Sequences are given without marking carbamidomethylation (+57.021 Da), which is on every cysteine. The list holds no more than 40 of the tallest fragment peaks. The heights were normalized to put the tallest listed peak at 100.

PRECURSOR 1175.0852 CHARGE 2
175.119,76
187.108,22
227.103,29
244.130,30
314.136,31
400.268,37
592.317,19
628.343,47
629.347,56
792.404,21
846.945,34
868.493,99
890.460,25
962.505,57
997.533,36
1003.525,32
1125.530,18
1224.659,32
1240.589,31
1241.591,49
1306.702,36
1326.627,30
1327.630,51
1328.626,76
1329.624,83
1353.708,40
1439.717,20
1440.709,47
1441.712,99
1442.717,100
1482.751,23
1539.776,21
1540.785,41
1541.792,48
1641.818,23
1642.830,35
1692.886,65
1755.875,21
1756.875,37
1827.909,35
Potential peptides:
1. DVEPESPLEENLEPELEPKR 0.99
Mods: none
Monoisotopic mass: 2348.1384 Da
Intensity explained: 30%
Backbone bonds with an ion: 9 of 19
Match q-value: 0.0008
Protein's organism: Zalophus californianus
Observed mass: 2348.156 Da
Cleavage: one end was not made by the enzyme
Peak annotations:
m/z 175.119: y1
m/z 187.108: a2
m/z 314.136: internal PES
m/z 400.268: y3
m/z 846.945: y14²⁺
m/z 868.493: y7
m/z 890.460: y15²⁺
m/z 997.533: y8
m/z 1224.659: y10
m/z 1353.708: y11
m/z 1482.751: y12
m/z 1692.886: y14

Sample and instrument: Taxonomy: Zalophus californianus. Proteomics of cerebrospinal fluid from stranded California sea lions to find candidate biomarkers of domoic acid toxicosis. Animals were grouped as acute toxicosis (n=8), chronic toxicosis (n=19) or no toxicosis (n=13), with 40 post-mortem CSF samples analysed label-free. Post-mortem CSF (100 µg protein) lysed in SDS/TEAB, reduced with DTT, alkylated with chloroacetamide, S-Trap trypsin digestion, C18 cleanup; nano-LC C18 65 min gradient on Orbitrap Fusion Lumos, positive mode, DDA with HCD. Proteolytic enzyme: trypsin. The instrument was Orbitrap Fusion Lumos.